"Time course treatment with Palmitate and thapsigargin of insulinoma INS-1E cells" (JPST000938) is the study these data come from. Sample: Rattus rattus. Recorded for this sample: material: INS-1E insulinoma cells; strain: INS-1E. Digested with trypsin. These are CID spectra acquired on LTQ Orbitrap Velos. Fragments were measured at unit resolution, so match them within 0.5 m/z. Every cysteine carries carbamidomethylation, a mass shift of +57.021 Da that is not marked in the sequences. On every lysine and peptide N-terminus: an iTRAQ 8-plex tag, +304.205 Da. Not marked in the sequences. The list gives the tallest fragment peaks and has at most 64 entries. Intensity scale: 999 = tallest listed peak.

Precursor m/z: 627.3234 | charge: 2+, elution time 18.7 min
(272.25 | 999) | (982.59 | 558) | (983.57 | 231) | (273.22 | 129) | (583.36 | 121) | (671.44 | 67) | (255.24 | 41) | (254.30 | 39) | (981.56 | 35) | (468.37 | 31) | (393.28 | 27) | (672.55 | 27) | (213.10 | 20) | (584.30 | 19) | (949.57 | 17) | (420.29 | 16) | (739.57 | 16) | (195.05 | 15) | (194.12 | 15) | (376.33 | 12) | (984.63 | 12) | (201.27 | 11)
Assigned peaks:
- 272.25: y_2
- 982.59: b_6
- 983.57: b_6 13C
- 583.36: b_2
- 671.44: y_6
- 255.24: y_2-NH3
- 254.30: y_2-H2O
- 468.37: b_1
- 672.55: y_6 13C
- 584.30: b_2 13C
- 739.57: b_4
Call: YDGVQDPR [near certain]
Formula: C47[13C]7H84N15[15N]O18 | Monoisotopic mass: 1252.6355 Da | Mass error: -2.6 ppm | Explained intensity: 87% | Backbone bonds with an ion: 4 of 7 | Precursor neutral mass: 1252.632 Da | Order not shown by the fragments: G3-V4, Q5-D6, P7-R8